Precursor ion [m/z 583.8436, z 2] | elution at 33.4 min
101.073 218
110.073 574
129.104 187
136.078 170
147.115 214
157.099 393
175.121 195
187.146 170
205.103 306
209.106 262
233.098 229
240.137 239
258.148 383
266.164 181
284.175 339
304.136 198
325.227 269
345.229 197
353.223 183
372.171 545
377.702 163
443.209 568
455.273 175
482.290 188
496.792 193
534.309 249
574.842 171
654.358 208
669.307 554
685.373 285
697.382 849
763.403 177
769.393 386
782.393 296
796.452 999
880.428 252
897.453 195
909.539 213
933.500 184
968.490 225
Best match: VGTIVNTHGIR [99%]
Modifications: none; Chemical formula: C50H87N17O15; Calculated mass: 1165.6568 Da; Backbone bonds with an ion: 8 of 10; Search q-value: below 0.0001; Precursor neutral mass: 1165.673 Da
Matched peaks: immonium H (110.073), a2 (129.104), b2 (157.099), y1 (175.121), b3-H2O (240.137), b3 (258.148), y3 (345.229), b4-H2O (353.223), y8(2+) (455.273), y4 (482.290), y9-H2O(2+) (496.792), y10(2+) (534.309), precursor-H2O(2+) (574.842), y6 (697.382), y7 (796.452), y8 (909.539)
Probable co-eluting peptide: AYHAPEIAQDEQLHK (3+, m/z 583.96): y1 (147.115), y2 (284.175), b3 (372.171), b4 (443.209), b6 (669.307), y6 (769.393), b7 (782.393), y7 (897.453), y8 (968.490)

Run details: Recorded for this sample: material: bacterial cells; medium: meat simulation medium; time: exponential growth phase. Cleaved with trypsin. Recorded with HCD fragmentation (instrument: Q Exactive HF-X).